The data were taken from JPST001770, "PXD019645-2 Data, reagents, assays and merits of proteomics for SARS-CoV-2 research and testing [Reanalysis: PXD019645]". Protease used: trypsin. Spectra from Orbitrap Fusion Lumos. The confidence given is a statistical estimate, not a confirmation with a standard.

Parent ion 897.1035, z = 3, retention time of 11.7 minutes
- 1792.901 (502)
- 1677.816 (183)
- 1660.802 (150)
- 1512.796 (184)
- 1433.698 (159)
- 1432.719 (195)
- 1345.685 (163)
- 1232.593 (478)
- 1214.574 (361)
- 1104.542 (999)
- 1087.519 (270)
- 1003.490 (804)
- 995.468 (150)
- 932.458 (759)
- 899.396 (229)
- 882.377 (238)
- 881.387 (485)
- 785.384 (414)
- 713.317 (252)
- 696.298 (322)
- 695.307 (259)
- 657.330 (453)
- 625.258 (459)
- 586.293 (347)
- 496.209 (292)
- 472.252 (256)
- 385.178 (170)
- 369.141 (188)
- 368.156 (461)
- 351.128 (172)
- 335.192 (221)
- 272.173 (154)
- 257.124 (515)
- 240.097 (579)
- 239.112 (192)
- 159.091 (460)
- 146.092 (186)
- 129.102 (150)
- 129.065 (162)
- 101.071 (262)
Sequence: QQQQEAWLSSASLQTAFQANHSTK (confident)
Modifications: none
Molecular formula: C115H177N35O40
Calculated monoisotopic mass: 2688.2892 Da
Precursor mass error: -0.2 ppm
Explained intensity: 87%
Bonds covered: 16 of 23
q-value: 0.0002
Observed mass: 2688.289 Da
Assigned peaks: 101.071 = a1 | 129.102 = y1-18 | 159.091 = imm(W) | 239.112 = b2-18 | 240.097 = b2-17 | 257.124 = b2 | 335.192 = y3 | 368.156 = b3-17 | 385.178 = b3 | 472.252 = y4 | 496.209 = b4-17 | 586.293 = y5 | 625.258 = b5-17 | 657.330 = y6 | 695.307 = b6-18 | 696.298 = b6-17 | 713.317 = b6 | 785.384 = y7 | 881.387 = b7-18 | 882.377 = b7-17 | 899.396 = b7 | 932.458 = y8 | 995.468 = b8-17 | 1003.490 = y9 | 1087.519 = y10-17 | 1104.542 = y10 | 1214.574 = y11-18 | 1232.593 = y11 | 1345.685 = y12 | 1432.719 = y13 | 1660.802 = y16-17 | 1677.816 = y16